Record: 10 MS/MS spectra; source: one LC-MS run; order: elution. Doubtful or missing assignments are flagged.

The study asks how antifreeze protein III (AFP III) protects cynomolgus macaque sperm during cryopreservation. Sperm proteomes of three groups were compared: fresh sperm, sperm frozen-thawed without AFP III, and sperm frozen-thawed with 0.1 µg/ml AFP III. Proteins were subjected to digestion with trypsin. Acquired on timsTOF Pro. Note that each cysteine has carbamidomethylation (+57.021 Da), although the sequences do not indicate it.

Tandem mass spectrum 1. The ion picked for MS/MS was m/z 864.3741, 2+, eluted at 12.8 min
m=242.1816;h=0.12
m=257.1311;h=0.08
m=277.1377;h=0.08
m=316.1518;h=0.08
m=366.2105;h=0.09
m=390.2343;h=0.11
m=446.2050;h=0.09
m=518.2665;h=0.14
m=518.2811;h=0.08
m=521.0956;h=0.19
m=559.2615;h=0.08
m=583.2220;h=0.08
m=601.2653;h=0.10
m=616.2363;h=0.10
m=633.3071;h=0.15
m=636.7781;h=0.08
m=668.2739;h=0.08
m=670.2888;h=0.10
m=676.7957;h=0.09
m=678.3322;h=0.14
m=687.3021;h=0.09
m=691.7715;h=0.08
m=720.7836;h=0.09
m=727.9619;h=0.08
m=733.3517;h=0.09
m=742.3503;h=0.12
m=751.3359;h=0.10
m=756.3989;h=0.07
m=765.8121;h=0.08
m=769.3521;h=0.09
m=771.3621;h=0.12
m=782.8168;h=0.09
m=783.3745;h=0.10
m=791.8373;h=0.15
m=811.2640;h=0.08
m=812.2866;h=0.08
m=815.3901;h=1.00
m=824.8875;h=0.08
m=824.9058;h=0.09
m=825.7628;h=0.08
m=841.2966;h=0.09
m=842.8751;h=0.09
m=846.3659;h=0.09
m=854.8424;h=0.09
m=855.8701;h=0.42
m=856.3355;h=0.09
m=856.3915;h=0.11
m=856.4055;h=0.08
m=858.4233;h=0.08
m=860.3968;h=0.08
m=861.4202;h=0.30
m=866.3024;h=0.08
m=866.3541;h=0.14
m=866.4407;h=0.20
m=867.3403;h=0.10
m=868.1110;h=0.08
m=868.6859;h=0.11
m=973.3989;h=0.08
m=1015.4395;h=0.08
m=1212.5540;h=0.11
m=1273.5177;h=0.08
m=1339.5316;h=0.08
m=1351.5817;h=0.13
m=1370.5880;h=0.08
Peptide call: FQTSHS(+79.97)VTQNEELK (confidence 80%); else FQTS(+79.97)HSVTQNEELK (confidence 15%)
Labelled peaks (top candidate): 446.21 b4-H2O | 518.28 y4 | 601.27 b5 | 670.29 b6-H3PO4 | 742.35 b13-H3PO4²⁺ | 769.35 b7-H3PO4 | 782.82 b13-NH3²⁺ | 815.39 prec-H3PO4²⁺ | 855.87 prec-NH3²⁺ | 861.42 y7 | 867.34 b7 | 1339.53 b11 | 1351.58 y11 | 1370.59 b12-H3PO4

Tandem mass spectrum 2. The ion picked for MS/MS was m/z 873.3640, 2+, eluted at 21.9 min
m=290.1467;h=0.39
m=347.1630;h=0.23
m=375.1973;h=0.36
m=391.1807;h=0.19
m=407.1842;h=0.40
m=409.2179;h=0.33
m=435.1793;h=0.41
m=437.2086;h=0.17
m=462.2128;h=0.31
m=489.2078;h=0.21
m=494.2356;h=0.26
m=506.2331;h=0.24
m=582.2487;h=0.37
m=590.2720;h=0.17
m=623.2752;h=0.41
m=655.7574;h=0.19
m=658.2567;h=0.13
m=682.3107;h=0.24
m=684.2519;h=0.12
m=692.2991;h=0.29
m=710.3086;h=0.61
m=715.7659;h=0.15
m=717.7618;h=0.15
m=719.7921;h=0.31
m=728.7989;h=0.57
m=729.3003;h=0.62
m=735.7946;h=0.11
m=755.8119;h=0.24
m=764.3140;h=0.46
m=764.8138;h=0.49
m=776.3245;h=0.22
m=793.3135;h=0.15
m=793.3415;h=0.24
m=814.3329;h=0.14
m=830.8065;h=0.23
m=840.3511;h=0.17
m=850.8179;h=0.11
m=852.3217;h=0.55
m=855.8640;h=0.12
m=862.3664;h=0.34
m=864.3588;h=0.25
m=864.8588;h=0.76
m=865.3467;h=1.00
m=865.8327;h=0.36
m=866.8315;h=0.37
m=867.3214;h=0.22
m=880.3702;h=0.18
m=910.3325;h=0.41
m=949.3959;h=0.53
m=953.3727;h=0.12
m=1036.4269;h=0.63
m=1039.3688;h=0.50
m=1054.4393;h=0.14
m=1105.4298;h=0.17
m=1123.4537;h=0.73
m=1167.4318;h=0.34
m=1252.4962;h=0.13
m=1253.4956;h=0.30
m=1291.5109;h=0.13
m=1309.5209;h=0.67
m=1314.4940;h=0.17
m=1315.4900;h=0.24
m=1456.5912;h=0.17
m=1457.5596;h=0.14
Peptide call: FAAFGESSS(-18.01)SGTEMNNK (confidence 55%); else FAAFGESSSS(-18.01)GTEMNNK (confidence 30%); else another sequence or form (confidence 15%)
Labelled peaks (top candidate): 290.15 b3 | 375.20 y3 | 409.22 a4 | 437.21 b4 | 489.21 y4-NH3 | 494.24 b5 | 506.23 y4 | 623.28 b6 | 682.31 a7 | 692.30 b7-H2O | 710.31 b7 | 719.79 y14-H2O²⁺ | 728.80 y14²⁺ | 729.30 y14²⁺ iso1 | 764.31 y15²⁺ | 764.81 y15²⁺ iso1 | 776.32 y7-NH3 | 793.34 y7 | 862.37 y8-H2O | 864.36 prec-H2O²⁺ | 864.86 prec-NH3²⁺ | 880.37 y8 | 949.40 y9 | 1036.43 y10 | 1123.45 y11 | 1252.50 y12 | 1291.51 y13-H2O | 1309.52 y13 | 1456.59 y14

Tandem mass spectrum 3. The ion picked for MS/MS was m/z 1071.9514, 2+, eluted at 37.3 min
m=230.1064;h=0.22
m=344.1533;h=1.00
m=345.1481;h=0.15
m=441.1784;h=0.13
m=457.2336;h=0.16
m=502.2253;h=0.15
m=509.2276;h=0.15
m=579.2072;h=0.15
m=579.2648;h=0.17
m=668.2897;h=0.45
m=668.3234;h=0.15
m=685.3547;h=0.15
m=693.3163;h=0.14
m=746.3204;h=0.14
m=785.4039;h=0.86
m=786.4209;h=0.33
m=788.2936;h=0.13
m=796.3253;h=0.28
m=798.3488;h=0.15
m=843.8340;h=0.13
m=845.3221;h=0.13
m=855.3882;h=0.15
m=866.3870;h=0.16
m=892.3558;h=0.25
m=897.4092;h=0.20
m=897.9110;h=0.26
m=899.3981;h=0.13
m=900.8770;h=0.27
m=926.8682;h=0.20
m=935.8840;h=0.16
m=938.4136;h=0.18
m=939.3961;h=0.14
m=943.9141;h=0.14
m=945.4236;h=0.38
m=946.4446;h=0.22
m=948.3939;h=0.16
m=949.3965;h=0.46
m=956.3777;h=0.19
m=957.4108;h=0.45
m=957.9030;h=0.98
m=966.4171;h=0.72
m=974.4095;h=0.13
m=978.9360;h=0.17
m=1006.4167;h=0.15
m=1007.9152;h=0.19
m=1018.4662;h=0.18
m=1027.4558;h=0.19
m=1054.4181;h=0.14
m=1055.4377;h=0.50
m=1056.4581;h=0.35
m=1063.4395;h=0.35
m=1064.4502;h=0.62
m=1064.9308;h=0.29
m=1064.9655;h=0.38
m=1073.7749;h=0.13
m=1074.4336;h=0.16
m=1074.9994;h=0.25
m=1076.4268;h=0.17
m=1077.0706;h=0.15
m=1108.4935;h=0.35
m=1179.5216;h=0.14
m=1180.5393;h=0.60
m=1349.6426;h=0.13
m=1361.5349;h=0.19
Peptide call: SHSENLCQVDCQDLLNPN (confidence 85%); else another sequence or form (confidence 15%)
Labelled peaks: 230.11 y2 | 344.15 y3 | 457.23 y4 | 668.29 b6 | 668.32 y6-NH3 | 685.35 y6 | 843.83 b14²⁺ | 948.39 b16-H2O²⁺ | 956.38 b8 | 957.41 b16²⁺ | 1027.46 a9 | 1055.44 b9 | 1063.44 prec-NH3²⁺

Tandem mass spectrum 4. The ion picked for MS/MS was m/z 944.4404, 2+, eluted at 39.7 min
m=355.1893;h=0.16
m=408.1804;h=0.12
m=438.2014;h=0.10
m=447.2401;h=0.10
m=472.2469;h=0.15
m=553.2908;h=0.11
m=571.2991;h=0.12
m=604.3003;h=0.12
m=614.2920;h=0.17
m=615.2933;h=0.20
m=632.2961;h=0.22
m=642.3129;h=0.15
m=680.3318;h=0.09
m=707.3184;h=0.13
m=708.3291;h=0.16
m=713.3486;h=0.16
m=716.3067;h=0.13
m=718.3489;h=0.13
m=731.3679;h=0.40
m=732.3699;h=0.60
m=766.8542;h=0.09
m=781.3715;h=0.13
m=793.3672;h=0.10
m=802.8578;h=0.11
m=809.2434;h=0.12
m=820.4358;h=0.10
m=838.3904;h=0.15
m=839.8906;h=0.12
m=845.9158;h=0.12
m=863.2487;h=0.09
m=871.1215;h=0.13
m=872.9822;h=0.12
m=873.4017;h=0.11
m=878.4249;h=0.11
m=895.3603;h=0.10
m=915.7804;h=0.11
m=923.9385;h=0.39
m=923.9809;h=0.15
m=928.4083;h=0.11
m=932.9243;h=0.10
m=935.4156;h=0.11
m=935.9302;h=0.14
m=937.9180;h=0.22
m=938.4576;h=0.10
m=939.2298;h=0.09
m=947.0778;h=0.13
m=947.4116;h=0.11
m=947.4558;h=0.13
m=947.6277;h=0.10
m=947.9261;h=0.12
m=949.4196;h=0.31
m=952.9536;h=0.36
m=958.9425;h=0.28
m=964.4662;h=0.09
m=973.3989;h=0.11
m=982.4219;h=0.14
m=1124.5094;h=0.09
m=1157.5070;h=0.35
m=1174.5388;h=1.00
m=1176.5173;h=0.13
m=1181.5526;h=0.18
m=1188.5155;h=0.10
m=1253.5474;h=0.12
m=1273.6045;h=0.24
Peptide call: unidentified

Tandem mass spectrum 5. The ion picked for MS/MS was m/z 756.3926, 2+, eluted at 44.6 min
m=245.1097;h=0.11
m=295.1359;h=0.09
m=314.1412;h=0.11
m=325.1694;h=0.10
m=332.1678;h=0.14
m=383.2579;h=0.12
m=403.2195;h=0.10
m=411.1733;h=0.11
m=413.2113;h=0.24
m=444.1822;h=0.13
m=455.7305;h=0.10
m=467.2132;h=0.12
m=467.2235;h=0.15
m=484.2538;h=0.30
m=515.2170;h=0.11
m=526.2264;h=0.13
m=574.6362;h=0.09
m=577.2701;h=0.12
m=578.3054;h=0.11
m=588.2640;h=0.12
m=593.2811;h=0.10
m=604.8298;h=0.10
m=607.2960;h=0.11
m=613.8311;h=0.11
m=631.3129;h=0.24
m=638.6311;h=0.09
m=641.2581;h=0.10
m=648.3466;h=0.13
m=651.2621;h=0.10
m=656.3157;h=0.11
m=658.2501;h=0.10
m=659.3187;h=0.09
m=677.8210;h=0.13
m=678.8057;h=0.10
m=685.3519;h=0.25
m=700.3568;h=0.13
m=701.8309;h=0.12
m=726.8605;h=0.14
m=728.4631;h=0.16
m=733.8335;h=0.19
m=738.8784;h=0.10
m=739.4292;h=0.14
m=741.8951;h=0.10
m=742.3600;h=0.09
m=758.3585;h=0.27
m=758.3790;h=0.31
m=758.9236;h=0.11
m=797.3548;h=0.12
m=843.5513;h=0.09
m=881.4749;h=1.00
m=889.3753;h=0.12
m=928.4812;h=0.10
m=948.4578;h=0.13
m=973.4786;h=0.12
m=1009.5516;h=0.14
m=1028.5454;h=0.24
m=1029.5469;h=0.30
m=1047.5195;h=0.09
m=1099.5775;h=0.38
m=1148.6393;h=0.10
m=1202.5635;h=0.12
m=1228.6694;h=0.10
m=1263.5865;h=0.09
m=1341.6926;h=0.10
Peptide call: AVNQAFPVSNTHVK (confidence 85%); else another sequence or form (confidence 15%)
Labelled peaks: 314.14 int(NQA) | 413.21 b4 | 467.22 b5-NH3 | 484.25 b5 | 631.31 b6 | 685.35 y6 | 881.47 y8 | 1028.55 y9 | 1029.55 y9 iso1 | 1099.58 y10 | 1341.69 y12

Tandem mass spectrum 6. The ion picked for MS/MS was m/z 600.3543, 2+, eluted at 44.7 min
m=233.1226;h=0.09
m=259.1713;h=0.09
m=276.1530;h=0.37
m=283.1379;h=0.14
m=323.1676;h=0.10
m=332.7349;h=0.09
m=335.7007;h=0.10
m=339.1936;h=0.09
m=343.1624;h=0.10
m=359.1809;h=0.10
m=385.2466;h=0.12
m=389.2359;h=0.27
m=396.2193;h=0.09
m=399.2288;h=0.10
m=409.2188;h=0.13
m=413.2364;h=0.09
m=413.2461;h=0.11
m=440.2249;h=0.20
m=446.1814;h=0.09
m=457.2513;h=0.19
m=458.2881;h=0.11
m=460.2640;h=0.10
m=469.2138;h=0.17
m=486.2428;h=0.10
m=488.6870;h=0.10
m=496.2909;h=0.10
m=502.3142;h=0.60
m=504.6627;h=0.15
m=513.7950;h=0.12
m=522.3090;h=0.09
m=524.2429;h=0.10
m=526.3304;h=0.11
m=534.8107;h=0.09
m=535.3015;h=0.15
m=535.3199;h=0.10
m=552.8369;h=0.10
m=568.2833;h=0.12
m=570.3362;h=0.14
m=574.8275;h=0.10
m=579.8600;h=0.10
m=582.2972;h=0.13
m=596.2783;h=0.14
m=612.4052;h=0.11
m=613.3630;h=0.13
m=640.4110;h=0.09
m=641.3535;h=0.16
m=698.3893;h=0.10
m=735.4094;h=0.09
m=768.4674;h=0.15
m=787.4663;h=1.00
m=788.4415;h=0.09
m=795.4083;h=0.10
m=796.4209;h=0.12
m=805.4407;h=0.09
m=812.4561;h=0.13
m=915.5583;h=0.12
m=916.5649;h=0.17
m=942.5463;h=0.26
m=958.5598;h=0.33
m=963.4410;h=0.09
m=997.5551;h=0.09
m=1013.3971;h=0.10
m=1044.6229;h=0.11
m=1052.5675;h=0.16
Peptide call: IQK(+43.01)WVILEK (confidence 55%); else (+43.01)-IQKWVILEK (confidence 35%)
Labelled peaks (top candidate): 276.15 y2 | 385.25 a3 | 389.24 y3 | 396.22 b3-NH3 | 413.25 b3 | 457.25 int(K(+43.01)WV) | 486.24 int(QK(+43.01)W) | 502.31 y4 | 534.81 y8-H2O²⁺ | 535.30 y8-NH3²⁺ | 570.34 int(K(+43.01)WVI) | 582.30 b4-NH3 | 698.39 b5 | 787.47 y6 | 958.56 y7

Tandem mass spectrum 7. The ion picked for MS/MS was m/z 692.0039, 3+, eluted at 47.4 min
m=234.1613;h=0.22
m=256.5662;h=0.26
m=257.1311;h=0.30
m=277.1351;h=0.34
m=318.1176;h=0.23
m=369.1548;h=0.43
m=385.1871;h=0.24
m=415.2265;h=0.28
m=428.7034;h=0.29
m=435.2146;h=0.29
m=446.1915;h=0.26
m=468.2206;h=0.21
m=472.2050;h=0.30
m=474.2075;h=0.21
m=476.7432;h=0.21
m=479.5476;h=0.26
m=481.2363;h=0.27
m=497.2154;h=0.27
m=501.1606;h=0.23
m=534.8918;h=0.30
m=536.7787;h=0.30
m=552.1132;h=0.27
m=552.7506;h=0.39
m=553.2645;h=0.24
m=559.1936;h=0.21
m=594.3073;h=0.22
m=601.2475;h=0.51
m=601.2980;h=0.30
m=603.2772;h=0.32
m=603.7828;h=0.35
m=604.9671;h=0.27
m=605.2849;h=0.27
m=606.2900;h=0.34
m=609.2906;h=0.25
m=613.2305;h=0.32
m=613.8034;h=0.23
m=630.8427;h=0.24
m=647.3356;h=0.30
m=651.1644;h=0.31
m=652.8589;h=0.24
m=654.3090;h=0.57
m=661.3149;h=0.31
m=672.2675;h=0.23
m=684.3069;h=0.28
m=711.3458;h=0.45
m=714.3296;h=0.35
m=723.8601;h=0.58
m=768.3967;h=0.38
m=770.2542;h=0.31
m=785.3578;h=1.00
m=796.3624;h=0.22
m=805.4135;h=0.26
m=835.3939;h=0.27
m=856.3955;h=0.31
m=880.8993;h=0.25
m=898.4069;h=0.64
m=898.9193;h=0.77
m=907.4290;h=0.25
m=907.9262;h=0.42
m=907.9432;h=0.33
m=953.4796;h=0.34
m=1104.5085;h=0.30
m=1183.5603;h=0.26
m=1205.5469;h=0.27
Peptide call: LFQQQ(-17.03)QLTFTAALEHCR (confidence 25%); else LFQ(-17.03)QQQLTFTAALEHCR (confidence 25%); else LFQQ(-17.03)QQLTFTAALEHCR (confidence 25%); else another sequence or form (confidence 25%)
Labelled peaks (top candidate): 318.12 y2-NH3 | 428.70 y7²⁺ | 472.21 y3 | 481.24 int(QQ(-17.03)QL) | 601.25 y4 | 603.28 y10²⁺ | 603.78 y10²⁺ iso1 | 605.28 y15³⁺ | 654.31 y16³⁺ | 714.33 y5 | 723.86 y12²⁺ | 785.36 y6 | 856.40 y7 | 898.41 y15-H2O²⁺ | 898.92 y15-NH3²⁺ | 907.43 y15²⁺ | 907.93 y15²⁺ iso1 | 953.48 b8-NH3 | 1104.51 y9 | 1205.55 y10

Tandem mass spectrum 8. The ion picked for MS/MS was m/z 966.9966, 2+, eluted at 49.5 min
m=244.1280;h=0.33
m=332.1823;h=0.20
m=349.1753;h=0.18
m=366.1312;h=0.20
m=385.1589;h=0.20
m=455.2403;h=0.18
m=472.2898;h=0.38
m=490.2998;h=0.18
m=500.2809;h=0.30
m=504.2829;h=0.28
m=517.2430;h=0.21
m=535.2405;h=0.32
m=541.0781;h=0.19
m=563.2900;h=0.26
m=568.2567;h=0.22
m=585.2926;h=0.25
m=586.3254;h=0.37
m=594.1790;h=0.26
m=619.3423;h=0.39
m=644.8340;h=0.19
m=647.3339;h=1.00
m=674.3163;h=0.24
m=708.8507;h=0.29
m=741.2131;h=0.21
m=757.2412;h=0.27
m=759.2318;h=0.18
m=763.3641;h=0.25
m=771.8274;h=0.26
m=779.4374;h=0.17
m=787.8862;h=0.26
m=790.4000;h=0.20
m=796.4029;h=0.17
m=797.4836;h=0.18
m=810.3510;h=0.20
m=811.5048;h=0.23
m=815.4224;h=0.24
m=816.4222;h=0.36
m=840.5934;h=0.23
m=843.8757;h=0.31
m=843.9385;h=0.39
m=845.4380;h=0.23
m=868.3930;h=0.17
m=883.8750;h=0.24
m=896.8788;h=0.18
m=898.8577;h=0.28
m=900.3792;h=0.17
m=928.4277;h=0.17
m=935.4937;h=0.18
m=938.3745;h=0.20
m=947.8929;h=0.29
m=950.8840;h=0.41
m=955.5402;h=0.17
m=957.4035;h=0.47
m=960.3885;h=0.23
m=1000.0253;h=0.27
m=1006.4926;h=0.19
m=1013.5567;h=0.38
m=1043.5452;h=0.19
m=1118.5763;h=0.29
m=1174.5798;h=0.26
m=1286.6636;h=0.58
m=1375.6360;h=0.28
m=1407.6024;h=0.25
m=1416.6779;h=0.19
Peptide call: no reliable match

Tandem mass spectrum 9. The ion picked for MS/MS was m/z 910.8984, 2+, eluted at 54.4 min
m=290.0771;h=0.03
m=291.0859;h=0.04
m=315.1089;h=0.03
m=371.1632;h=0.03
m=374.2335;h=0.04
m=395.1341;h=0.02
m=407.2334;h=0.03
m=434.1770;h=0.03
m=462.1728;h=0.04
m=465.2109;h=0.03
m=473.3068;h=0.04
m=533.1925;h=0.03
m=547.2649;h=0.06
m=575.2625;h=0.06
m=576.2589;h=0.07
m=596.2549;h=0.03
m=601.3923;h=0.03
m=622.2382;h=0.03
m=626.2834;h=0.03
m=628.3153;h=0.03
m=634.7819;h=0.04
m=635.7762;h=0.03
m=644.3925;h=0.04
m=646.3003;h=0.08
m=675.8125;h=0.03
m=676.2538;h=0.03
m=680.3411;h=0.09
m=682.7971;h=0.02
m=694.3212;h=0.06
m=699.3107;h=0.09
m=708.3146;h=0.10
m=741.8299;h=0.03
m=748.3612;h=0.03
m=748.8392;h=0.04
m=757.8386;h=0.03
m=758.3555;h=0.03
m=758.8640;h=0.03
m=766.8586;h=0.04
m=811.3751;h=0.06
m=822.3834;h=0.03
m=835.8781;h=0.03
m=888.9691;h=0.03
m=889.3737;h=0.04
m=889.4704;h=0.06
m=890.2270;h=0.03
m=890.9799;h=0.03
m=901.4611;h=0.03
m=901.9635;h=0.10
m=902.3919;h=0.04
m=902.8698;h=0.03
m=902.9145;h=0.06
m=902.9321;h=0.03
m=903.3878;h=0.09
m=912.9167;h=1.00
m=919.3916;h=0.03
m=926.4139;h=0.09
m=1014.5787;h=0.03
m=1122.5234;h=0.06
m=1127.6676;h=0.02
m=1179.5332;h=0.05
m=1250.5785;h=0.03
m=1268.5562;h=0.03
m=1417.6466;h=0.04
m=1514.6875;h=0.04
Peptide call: GPQLFHMDPSGTFVQC (confidence 65%); else another sequence or form (confidence 35%)
Labelled peaks: 290.08 y2-NH3 | 634.78 b12²⁺ | 680.34 b6 | 699.31 b13-H2O²⁺ | 708.31 b13²⁺ | 748.84 b14-H2O²⁺ | 811.38 b7 | 926.41 b8 | 1268.56 b12 | 1514.69 b14

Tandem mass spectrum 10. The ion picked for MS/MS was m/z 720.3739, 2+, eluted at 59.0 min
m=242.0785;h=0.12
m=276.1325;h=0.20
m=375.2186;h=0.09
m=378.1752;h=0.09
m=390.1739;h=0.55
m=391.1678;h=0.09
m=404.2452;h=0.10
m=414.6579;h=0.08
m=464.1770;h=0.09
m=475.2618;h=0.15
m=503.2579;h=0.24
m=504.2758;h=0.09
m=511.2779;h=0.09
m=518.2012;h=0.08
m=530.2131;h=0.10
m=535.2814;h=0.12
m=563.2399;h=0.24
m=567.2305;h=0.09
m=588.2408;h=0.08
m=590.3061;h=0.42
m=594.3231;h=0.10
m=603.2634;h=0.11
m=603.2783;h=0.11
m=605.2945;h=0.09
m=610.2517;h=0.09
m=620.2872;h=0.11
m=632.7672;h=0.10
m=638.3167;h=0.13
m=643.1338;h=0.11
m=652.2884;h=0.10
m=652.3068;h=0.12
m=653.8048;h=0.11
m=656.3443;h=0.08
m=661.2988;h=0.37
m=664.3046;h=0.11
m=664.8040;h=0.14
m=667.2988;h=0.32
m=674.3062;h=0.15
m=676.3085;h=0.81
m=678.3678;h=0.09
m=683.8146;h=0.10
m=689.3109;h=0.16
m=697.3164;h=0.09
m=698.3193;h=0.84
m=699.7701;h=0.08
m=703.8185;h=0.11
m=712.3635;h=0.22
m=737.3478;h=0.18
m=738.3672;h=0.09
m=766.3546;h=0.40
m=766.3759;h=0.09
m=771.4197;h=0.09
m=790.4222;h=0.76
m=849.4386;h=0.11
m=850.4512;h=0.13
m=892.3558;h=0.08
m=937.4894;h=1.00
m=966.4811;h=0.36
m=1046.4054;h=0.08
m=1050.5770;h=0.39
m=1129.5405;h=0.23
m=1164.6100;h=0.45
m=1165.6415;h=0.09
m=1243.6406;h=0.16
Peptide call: FQNLFSLSQLDK (confidence 99%)
Labelled peaks: 276.13 b2 | 375.22 y3 | 390.17 b3 | 475.26 a4 | 503.26 b4 | 590.31 y5 | 638.32 y11-NH3²⁺ | 737.35 b6 | 790.42 y7 | 850.45 b7 | 937.49 b8 | 1050.58 y9 | 1164.61 y10